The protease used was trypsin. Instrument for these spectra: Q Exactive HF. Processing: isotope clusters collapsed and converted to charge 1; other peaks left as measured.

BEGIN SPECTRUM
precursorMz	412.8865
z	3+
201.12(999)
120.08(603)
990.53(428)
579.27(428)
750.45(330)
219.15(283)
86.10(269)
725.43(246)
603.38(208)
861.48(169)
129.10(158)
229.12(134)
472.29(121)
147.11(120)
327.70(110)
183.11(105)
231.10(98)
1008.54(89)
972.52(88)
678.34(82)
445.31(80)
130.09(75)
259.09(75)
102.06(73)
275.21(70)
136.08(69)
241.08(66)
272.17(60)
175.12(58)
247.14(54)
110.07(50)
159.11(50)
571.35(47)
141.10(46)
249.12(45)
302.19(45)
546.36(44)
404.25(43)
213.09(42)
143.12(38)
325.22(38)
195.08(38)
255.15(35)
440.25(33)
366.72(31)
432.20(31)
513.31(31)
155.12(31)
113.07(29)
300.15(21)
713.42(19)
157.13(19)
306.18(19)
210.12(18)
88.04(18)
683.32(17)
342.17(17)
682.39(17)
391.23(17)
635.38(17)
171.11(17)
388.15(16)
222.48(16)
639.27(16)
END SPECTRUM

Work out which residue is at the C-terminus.
K, that is, lysine.

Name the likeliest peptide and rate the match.
DLEEFGTGLKK
Confidence in the match: high
Next best: none

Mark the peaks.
{"201.12": "a2", "120.08": "imm F", "990.53": "y9-H2O", "750.45": "y7", "86.10": "imm L/I", "603.38": "y6", "861.48": "y8-H2O", "129.10": "y1-H2O", "229.12": "b2", "147.11": "y1", "231.10": "int EE-CO", "1008.54": "y9", "445.31": "y4", "130.09": "y1-NH3", "259.09": "int EE", "102.06": "imm E", "275.21": "y2", "241.08": "int EE-H2O", "302.19": "y6^2", "546.36": "y5", "143.12": "int GL-CO", "440.25": "y8^2", "366.72": "y7-H2O^2", "88.04": "a1", "171.11": "int GL"}

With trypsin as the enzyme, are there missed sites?
1 skipped, after K10.

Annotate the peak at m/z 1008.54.
The peak at m/z 1008.54 is y9: the last 9 residues (EEFGTGLKK), charge 1+.

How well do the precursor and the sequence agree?
Theory gives m/z 412.8872; the error is then -1.7 ppm.